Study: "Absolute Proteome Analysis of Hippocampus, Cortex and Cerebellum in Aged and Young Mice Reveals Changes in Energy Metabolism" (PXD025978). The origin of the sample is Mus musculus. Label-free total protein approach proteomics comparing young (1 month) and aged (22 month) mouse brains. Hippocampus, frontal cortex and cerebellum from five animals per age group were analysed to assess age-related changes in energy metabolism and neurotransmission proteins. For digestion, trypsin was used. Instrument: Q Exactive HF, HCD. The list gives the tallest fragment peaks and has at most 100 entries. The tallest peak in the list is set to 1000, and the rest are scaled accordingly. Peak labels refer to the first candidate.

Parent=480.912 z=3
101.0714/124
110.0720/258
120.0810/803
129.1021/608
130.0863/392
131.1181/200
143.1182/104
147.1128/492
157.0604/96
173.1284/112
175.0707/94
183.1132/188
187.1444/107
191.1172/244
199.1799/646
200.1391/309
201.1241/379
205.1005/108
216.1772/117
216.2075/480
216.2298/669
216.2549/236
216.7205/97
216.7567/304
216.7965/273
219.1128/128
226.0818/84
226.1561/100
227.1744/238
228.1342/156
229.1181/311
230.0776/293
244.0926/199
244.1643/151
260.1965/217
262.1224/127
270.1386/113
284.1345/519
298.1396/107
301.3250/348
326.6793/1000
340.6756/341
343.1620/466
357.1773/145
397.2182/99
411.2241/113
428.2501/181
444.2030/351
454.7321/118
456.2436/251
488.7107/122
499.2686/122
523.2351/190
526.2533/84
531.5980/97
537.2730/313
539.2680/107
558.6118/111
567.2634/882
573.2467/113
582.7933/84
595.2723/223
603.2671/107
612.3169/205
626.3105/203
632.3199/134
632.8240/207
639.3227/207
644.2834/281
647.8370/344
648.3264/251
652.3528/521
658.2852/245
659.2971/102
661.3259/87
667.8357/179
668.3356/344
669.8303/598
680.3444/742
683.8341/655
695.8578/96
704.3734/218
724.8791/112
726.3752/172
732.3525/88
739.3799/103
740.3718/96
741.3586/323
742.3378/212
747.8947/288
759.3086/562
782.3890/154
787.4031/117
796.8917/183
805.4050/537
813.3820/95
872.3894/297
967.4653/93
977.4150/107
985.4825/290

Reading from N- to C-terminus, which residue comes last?
Lysine (K).

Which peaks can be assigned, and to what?
147.1128  y1
444.2030  y4
573.2467  y5
644.2834  y6
759.3086  y7
872.3894  y8
985.4825  y9
229.1181  b2
343.1620  b3
456.2436  b4
129.1021  y1-H2O
130.0863  y1-NH3
967.4653  y9-H2O
201.1241  a2
428.2501  a4
110.0720  H immonium

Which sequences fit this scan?
LDNILLDAEGHCK
Assignment confidence: 0.99